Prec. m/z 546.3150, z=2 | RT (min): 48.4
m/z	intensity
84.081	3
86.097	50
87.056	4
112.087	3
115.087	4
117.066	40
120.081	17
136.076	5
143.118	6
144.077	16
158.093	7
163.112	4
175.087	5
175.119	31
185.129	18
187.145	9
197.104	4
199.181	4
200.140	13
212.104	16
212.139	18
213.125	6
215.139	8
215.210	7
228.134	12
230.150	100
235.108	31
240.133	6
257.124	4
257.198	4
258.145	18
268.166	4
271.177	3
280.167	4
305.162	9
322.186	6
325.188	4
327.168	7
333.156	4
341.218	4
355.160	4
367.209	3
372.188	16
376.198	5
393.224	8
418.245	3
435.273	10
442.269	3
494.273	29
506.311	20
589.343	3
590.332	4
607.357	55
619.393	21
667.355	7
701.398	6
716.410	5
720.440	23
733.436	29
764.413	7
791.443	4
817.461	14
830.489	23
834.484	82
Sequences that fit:
  [+57.0215]-SLNILTAFR 70%
Neutral mass: 1090.615 Da
Assigned peaks: 86.097 [imm(L/I)], 87.056 [imm(N)], 112.087 [imm(R-NH3)], 117.066 [a1], 120.081 [imm(F)], 158.093 [y1-NH3], 175.119 [y1], 187.145 [int LT-CO], 200.140 [int LN-CO], 215.139 [int LT], 228.134 [int LN], 230.150 [a2], 240.133 [b2-H2O], 258.145 [b2], 305.162 [y2-NH3], 322.186 [y2], 341.218 [int LNI], 355.160 [b3-NH3], 372.188 [b3], 376.198 [y3-NH3], 393.224 [y3], 442.269 [int NILT], 494.273 [y4], 589.343 [y5-H2O], 590.332 [y5-NH3], 607.357 [y5], 720.440 [y6], 817.461 [y7-NH3], 834.484 [y7]

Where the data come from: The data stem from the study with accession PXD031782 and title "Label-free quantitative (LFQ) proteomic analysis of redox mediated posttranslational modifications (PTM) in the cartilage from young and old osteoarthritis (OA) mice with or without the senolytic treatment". Biological source: Mus musculus. Enzyme used for proteolysis: trypsin. Note that the instrument was Q Exactive HF.